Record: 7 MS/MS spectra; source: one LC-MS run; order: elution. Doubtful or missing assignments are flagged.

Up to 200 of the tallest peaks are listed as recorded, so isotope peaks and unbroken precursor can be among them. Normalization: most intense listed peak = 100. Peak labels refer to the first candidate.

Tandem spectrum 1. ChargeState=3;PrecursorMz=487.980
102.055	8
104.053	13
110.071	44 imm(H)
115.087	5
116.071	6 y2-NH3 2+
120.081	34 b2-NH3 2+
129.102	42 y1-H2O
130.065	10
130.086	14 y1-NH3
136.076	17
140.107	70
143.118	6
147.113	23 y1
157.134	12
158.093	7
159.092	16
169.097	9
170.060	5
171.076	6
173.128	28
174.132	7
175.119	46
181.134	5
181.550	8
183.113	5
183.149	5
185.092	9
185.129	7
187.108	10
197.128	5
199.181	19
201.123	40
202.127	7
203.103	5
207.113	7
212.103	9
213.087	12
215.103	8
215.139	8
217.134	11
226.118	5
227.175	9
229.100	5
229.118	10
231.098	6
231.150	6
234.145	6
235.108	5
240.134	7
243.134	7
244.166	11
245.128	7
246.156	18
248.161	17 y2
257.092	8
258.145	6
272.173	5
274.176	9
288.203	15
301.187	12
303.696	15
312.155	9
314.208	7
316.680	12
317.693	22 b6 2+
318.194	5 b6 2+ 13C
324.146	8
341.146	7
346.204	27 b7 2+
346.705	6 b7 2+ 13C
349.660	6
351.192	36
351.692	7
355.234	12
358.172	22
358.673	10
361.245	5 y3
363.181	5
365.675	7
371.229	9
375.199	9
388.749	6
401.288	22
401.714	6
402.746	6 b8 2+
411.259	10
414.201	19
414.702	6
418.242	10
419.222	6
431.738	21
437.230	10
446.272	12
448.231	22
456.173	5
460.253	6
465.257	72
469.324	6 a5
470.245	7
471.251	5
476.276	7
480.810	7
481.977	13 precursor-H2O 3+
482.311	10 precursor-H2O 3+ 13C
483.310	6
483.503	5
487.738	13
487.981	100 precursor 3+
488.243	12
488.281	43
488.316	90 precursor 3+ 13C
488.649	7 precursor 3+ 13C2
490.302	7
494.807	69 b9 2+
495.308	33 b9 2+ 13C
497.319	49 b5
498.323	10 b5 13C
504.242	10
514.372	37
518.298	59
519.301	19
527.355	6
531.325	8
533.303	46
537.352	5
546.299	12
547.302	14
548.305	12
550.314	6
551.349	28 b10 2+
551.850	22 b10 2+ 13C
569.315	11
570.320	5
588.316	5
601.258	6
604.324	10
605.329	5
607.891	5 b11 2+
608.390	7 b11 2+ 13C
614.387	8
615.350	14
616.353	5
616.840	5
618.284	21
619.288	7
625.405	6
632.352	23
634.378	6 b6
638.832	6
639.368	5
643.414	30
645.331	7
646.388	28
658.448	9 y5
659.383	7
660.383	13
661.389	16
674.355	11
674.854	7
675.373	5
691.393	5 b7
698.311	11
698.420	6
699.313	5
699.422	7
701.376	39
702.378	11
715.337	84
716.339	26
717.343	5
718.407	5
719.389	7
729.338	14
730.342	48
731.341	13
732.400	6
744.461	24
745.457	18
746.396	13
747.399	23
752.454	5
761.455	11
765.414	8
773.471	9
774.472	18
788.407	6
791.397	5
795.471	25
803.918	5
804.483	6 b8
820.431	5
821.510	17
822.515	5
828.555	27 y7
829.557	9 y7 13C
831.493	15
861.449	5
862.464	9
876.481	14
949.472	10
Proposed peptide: RVALGHGLK(prop)LLTK [0.90]
Modifications: propionylation on K9 | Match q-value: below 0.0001 | From protein: FACT complex subunit SSRP1 (SSRP1, Q08945) | Taxon: Homo sapiens

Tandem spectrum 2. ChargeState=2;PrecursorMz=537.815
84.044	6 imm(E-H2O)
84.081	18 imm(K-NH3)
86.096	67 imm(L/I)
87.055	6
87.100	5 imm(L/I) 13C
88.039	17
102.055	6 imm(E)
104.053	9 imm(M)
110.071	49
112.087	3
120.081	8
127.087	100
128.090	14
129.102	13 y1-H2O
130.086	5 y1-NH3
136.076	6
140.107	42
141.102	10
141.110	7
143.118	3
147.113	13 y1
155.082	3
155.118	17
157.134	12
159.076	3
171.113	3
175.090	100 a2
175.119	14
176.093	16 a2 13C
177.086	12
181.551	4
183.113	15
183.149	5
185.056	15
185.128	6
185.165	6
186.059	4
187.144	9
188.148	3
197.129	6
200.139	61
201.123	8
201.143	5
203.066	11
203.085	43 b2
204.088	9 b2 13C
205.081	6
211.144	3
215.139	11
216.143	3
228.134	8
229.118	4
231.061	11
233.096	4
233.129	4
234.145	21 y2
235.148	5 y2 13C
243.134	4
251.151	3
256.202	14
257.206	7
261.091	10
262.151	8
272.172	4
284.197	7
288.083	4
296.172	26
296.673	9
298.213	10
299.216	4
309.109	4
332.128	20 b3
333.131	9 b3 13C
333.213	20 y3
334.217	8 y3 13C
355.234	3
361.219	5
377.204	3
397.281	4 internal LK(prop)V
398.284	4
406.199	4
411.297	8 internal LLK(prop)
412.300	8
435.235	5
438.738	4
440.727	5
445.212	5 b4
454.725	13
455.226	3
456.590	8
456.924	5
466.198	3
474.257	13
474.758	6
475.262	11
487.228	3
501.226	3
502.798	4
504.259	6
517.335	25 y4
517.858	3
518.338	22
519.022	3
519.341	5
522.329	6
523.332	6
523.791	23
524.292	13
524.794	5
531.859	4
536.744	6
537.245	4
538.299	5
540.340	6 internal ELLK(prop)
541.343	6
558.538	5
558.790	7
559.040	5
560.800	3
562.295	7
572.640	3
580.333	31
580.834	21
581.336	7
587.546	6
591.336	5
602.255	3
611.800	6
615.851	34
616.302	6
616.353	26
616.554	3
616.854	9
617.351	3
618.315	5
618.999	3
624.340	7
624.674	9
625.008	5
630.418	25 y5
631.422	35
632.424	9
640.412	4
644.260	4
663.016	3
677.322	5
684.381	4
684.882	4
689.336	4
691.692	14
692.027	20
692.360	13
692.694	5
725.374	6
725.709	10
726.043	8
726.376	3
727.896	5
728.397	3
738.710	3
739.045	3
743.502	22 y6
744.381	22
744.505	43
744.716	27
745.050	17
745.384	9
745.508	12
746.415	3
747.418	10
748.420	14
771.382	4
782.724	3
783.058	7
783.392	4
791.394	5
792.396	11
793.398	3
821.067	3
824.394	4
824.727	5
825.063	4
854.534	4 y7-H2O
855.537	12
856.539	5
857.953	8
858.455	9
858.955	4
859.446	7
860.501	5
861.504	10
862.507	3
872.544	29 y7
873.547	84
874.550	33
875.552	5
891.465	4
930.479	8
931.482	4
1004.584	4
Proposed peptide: AMELLK(prop)VSK [0.90]
Modifications: propionylation on K6 | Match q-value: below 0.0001 | From protein: Large ribosomal subunit protein eL36 (RPL36, Q9Y3U8) | Taxon: Homo sapiens

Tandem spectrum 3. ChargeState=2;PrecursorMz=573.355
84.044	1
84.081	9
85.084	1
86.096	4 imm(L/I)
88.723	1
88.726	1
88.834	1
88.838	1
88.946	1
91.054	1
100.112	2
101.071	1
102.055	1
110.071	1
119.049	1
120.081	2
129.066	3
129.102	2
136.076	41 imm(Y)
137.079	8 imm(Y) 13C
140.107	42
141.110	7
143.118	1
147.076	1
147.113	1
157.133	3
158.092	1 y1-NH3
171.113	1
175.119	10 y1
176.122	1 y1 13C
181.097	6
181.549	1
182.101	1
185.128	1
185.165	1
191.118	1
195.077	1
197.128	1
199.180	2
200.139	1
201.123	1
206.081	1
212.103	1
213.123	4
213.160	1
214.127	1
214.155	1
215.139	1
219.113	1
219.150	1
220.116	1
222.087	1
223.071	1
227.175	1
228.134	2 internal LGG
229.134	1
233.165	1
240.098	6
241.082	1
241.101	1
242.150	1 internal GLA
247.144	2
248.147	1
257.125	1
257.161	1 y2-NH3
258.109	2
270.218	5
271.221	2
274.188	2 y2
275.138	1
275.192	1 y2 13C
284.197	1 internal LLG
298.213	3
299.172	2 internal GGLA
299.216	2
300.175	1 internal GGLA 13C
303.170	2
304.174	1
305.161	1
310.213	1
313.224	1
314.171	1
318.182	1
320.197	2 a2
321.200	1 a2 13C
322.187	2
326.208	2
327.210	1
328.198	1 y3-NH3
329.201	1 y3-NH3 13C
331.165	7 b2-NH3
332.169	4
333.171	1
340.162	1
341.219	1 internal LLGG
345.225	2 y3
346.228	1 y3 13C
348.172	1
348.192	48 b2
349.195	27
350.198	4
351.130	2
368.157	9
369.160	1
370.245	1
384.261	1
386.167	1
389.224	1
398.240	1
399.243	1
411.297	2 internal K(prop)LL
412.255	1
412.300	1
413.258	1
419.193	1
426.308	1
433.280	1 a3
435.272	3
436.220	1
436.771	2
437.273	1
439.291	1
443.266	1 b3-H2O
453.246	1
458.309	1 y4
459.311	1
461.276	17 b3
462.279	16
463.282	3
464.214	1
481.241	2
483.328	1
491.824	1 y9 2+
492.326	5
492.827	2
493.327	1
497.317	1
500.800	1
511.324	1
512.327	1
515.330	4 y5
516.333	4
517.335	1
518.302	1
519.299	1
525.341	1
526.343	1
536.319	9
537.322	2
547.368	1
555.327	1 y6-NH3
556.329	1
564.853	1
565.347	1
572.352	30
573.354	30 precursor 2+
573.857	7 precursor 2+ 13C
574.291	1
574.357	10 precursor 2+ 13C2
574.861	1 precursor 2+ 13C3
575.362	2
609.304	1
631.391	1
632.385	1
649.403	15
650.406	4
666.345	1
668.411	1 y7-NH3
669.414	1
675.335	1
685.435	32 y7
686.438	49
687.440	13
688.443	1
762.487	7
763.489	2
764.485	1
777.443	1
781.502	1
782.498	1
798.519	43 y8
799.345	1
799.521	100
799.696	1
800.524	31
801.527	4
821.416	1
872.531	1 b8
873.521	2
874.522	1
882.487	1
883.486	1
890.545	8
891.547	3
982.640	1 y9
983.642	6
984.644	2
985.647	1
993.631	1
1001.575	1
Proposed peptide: YK(prop)LLGGLAVR [0.90]
Modifications: propionylation on K2 | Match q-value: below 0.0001 | From protein: Small ribosomal subunit protein uS3 (RPS3, P23396) | Taxon: Homo sapiens

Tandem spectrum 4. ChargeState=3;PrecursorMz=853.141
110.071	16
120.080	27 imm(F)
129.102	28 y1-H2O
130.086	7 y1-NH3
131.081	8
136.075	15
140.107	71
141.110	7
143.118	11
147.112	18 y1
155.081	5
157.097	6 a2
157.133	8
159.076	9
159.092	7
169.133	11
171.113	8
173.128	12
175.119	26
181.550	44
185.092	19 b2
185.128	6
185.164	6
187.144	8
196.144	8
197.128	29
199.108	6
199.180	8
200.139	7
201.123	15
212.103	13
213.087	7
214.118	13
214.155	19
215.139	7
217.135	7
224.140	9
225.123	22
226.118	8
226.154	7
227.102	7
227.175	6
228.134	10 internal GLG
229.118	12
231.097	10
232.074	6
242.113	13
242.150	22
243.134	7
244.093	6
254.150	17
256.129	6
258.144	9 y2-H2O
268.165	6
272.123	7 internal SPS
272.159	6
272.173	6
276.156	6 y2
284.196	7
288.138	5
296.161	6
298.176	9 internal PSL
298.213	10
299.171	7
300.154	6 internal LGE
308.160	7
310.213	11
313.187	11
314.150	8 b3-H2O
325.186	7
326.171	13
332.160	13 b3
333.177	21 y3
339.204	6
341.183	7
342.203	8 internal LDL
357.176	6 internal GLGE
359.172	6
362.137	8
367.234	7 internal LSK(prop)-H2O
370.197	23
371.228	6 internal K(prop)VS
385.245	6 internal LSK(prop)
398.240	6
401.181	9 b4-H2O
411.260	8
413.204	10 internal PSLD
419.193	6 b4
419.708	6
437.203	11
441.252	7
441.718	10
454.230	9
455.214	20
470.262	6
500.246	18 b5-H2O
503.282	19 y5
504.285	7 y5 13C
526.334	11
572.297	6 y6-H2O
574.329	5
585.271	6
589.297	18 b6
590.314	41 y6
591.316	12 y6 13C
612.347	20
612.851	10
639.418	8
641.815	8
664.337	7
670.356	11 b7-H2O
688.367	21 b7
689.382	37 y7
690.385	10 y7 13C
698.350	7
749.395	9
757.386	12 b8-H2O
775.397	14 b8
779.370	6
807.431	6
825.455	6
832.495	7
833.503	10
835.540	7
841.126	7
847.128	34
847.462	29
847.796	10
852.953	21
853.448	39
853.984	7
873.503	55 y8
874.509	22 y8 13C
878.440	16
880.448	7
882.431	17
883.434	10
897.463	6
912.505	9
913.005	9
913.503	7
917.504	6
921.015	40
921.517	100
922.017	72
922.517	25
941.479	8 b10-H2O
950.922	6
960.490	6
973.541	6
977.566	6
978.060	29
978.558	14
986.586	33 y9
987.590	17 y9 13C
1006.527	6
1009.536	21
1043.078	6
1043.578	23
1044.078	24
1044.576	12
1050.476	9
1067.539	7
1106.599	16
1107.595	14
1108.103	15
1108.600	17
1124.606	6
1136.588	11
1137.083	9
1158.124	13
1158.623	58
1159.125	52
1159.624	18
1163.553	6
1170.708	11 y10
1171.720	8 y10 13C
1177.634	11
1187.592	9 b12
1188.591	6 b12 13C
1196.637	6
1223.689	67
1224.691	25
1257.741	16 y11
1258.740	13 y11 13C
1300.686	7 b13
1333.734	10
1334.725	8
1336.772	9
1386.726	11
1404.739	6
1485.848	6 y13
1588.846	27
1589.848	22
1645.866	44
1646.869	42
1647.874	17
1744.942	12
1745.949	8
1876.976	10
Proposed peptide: SPFSVAVSPSLDLSK(prop)IK(prop)VSGLGEK [0.90]
Modifications: propionylation on K15 and propionylation on K17 | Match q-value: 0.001 | From protein: Filamin-A (FLNA, P21333) | Taxon: Homo sapiens

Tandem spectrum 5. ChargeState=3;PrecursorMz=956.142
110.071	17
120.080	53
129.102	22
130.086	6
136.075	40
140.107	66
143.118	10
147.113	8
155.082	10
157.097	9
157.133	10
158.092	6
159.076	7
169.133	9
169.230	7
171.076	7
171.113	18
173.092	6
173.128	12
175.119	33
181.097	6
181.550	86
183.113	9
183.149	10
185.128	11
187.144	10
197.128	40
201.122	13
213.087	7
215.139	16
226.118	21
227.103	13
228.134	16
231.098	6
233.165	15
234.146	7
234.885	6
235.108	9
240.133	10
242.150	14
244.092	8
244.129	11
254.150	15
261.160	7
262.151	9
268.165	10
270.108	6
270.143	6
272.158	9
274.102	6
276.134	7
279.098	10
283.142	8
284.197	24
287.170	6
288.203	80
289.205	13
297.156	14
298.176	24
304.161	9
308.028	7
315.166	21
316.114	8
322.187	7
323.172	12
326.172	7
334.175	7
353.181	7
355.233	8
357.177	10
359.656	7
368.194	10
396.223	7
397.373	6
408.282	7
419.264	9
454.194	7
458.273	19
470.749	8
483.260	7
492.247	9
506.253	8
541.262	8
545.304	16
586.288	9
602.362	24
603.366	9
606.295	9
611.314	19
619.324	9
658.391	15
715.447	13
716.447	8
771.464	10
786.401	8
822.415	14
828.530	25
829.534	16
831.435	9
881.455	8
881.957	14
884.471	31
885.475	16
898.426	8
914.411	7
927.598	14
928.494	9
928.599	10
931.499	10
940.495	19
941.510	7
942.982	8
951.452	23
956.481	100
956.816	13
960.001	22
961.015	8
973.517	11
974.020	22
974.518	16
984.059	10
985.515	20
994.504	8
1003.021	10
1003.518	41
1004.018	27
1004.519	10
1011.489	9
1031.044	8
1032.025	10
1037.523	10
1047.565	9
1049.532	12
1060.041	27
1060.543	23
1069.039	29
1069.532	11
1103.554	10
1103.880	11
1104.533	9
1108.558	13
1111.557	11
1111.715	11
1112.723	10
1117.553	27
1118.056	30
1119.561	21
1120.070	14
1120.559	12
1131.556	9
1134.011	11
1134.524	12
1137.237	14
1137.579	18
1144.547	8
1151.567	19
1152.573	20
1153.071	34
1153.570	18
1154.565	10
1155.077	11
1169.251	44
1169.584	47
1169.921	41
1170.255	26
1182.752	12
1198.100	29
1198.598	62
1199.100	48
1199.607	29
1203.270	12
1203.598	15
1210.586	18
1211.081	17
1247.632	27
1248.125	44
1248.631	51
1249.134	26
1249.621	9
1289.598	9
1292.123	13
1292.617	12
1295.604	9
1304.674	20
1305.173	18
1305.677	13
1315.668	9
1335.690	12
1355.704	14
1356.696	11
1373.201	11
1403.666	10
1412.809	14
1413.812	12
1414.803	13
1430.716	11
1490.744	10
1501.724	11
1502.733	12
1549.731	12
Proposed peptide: no confident match

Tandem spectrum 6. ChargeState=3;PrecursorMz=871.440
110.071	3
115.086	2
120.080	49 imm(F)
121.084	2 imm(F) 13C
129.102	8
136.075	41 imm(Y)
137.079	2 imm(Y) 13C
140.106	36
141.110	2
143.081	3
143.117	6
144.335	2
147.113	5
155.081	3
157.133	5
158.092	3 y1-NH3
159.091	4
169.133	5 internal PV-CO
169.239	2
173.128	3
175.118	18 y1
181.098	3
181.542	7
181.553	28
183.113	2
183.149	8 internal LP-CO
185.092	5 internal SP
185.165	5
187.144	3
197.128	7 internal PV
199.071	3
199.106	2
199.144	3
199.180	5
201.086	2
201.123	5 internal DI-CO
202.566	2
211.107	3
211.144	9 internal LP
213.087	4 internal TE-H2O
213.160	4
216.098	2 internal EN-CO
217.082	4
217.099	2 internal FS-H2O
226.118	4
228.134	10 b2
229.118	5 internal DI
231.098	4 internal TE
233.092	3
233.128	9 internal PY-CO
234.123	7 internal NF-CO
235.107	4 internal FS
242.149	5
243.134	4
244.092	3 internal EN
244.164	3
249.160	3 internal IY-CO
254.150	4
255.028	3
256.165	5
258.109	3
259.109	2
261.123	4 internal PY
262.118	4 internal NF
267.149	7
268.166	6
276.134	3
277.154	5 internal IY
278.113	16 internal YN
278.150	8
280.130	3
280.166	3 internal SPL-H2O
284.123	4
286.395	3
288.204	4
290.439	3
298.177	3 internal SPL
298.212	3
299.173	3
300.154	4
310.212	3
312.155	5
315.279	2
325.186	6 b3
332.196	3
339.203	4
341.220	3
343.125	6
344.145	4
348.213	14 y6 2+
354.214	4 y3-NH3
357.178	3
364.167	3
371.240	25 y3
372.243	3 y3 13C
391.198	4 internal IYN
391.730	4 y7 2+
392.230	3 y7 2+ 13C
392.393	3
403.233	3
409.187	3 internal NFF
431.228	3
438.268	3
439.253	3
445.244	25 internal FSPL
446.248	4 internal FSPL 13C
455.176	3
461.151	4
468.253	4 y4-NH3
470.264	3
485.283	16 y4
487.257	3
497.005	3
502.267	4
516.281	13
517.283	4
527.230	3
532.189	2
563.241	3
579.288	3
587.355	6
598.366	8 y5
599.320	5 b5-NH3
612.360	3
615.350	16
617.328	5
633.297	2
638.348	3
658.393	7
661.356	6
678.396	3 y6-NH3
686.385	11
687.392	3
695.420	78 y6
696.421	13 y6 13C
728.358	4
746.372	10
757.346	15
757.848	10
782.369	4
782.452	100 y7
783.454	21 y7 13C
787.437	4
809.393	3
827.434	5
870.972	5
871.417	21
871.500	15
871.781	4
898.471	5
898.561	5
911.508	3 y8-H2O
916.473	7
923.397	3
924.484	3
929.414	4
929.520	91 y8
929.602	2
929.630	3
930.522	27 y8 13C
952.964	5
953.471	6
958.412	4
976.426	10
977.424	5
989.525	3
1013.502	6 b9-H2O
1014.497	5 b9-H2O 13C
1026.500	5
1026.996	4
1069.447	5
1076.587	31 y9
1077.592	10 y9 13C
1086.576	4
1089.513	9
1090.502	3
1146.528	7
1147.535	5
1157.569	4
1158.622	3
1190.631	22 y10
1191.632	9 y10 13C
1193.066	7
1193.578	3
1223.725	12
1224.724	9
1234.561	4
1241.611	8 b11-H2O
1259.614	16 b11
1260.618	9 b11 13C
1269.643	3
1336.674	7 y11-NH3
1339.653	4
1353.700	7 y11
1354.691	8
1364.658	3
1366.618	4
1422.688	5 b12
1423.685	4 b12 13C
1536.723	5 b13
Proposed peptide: (cam)-GLPYKATENDIYNFFSPLNPVR [0.45]; else GLPYK(cam)ATENDIYNFFSPLNPVR [0.25]

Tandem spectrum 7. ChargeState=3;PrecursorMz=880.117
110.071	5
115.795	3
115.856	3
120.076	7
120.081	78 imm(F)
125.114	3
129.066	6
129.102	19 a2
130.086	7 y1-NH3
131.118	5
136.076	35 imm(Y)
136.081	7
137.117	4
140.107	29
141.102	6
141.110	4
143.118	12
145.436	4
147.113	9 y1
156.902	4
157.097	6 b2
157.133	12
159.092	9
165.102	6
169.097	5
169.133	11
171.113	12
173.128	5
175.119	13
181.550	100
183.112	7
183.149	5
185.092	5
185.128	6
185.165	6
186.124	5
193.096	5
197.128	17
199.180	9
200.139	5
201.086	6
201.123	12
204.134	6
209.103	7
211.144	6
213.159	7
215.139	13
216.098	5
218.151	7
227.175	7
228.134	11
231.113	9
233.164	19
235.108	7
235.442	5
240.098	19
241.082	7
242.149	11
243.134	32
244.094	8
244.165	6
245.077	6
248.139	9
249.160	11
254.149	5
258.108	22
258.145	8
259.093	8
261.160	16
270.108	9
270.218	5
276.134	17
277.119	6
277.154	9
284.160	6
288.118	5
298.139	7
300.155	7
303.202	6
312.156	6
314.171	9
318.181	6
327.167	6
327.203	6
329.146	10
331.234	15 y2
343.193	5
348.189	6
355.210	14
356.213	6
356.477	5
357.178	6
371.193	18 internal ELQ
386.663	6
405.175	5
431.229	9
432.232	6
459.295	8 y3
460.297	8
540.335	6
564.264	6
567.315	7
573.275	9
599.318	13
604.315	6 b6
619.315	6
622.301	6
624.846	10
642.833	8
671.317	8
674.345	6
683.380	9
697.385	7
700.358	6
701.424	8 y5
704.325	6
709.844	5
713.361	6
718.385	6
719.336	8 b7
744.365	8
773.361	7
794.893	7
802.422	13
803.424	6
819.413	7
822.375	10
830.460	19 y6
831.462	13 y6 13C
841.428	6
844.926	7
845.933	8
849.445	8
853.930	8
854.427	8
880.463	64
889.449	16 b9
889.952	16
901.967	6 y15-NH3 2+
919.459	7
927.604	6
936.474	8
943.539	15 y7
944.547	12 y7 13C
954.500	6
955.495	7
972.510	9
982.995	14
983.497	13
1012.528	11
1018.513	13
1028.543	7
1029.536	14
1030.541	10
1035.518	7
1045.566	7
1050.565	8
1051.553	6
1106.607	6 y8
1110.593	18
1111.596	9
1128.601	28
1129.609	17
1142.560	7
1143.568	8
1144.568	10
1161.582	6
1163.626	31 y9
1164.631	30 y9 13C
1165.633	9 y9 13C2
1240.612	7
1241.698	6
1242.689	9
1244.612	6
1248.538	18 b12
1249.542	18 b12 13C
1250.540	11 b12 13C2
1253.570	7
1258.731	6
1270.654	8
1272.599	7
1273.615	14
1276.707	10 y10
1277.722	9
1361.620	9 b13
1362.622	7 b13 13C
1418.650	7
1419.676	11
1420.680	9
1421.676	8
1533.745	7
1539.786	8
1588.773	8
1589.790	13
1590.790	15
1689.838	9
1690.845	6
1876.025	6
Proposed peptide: VGQTAFDVADEDILGYLEELQK(prop)K selected as M+1 [0.90]
Modifications: propionylation on K22 | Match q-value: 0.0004 | From protein: Protein phosphatase 1 regulatory subunit 12A (PPP1R12A, O14974) | Taxon: Homo sapiens

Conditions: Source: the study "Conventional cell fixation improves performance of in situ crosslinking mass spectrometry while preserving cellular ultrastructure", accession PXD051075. Species in the dataset: Escherichia coli and Homo sapiens. The study tests whether pre-fixing cells with 4% formaldehyde, optionally followed by Triton X-100 permeabilization, preserves cell structure and improves in situ protein labeling and crosslinking for crosslinking mass spectrometry. These runs are monovalent NHS-ester labeling experiments in A549 lung carcinoma cells, comparing live cells with formaldehyde-fixed and fixed plus permeabilized cells, to measure the percent of the proteome labeled. Sample details: strain: A549; material: cells; treatment: 4% formaldehyde fixation; dose: 1 mM labeling reagent; time: 30 min labeling; medium: Ham's F-12K with 10% FBS. The peptides result from digestion with trypsin. MS/MS on Orbitrap Eclipse, fragmentation by HCD.